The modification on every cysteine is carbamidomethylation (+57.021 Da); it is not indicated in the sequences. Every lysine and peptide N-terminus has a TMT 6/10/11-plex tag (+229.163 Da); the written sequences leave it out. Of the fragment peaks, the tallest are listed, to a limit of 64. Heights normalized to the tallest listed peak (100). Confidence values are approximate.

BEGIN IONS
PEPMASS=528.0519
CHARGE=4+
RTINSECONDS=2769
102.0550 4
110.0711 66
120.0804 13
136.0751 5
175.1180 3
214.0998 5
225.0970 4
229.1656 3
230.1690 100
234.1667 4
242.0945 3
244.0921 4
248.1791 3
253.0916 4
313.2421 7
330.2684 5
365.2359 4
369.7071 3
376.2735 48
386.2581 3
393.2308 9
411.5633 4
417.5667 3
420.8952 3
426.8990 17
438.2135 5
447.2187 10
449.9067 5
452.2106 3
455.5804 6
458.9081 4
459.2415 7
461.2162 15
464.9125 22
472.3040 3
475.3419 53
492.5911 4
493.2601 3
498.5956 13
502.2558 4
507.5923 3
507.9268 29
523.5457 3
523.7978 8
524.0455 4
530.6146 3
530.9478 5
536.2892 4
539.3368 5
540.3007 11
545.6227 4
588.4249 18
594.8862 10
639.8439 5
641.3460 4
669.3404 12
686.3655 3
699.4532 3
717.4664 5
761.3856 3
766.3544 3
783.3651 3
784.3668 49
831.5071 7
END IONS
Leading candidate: YFEDHKNEIVK
P(correct): 99%
Modifications: only the fixed ones; Chemical formula: C89[13C]12H156N19[15N]3O26; Intensity explained: 81%; Measured neutral mass: 2108.178 Da; Residues the ladder does not order: none
Ion assignments:
| m/z | ion |
|---|---|
| 376.27 | y1 |
| 475.34 | y2 |
| 588.42 | y3 |
| 717.47 | y4 |
| 831.51 | y5 |
| 594.89 | y6²⁺ |
| 393.23 | b1 |
| 540.30 | b2 |
| 669.34 | b3 |
| 784.37 | b4 |
| 461.22 | b5²⁺ |
| 639.84 | b6²⁺ |
| 426.90 | b6³⁺ |
| 464.91 | b7³⁺ |
| 761.39 | b8²⁺ |
| 507.93 | b8³⁺ |
| 545.62 | b9³⁺ |
| 699.45 | y4-H2O |
| 766.35 | b4-H2O |
| 452.21 | b5-H2O²⁺ |
| 365.24 | a1 |
| 641.35 | a3 |
| 523.55 | precursor-H2O⁴⁺ |
| 523.80 | precursor-NH3⁴⁺ |
| 225.10 | int(DH-CO) |
| 244.09 | int(NE) |
| 253.09 | int(DH) |
| 472.30 | int(KN) |
| 102.06 | Imm-E |
| 110.07 | Imm-H |
| 120.08 | Imm-F |
| 136.08 | Imm-Y |
| 230.17 | intact tag |
| 524.05 | precursor-NH3⁴⁺ iso1 |

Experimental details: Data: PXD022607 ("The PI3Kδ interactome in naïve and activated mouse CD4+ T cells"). Organism(s): Mus musculus. Sample conditions: material: CD4+ T cell blasts; extract: streptavidin affinity purification; mixed: p110δ-AviTag vs control pull-down, unstimulated vs TCR-stimulated. Enzyme: trypsin. Note that the data were acquired on Q Exactive Plus with HCD fragmentation.